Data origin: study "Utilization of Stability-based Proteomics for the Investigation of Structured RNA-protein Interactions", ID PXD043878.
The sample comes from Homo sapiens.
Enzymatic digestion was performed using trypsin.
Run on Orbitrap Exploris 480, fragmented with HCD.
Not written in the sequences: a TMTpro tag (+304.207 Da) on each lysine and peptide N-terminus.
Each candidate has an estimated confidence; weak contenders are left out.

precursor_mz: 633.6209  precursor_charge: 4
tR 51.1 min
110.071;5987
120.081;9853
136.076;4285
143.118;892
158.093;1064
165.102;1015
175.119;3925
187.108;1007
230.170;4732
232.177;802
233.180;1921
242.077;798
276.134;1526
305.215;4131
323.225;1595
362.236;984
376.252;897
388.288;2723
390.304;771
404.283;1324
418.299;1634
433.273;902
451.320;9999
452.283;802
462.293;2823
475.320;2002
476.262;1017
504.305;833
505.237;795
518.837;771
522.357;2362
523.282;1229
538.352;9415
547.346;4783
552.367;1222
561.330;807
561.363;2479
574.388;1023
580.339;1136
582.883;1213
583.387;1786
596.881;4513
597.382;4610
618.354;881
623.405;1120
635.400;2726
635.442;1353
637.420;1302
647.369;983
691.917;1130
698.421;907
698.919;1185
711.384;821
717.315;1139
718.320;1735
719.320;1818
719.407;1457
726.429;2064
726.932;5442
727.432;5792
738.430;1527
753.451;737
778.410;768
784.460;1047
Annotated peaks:
mz,ion
451.320,y1+
538.352,y2+
637.420,y3+
462.293,b3++
518.837,b4++
547.346,b5++
596.881,b6++
726.429,b9++
711.384,y12-NH3++
305.215,tag ion
597.382,b6++ isotope
Best match: KADIGVAMGIAGSDVSK - 0.98
Formula: C92[13C]21H194N22[15N]6O33S
Monoisotopic mass: 2530.4610 Da
Error: -2.6 ppm
Intensity explained: 31%
Observed mass: 2530.454 Da
Order not fixed by the main ion series: K1-D3, A7-G9, I10-D14